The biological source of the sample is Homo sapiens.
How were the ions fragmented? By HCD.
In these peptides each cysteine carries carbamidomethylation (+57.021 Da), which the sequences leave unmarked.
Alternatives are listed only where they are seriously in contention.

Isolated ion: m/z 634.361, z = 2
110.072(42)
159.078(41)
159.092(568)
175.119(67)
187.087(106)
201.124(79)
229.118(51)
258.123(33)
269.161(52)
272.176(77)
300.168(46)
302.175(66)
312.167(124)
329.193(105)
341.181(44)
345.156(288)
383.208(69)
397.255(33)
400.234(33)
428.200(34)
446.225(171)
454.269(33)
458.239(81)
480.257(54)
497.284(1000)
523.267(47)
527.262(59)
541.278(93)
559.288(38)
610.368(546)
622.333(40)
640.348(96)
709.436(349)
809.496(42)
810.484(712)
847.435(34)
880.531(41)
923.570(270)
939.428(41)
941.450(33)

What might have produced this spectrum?
1. SAWLTVLPAPGR	0.99

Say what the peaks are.
497.284: y5
810.484: y8
159.092: imm. W
610.368: y6
709.436: y7
345.156: b3
923.570: y9
312.167: y3-17
329.193: y3
640.348: b6-18
541.278: b5-18
458.239: b4
201.124: int(TV)
272.176: int(WL-28)
383.208: y4-17
175.119: y1
480.257: y5-17
300.168: int(WL)
159.078: b2
559.288: b5
400.234: y4
258.123: int(AW)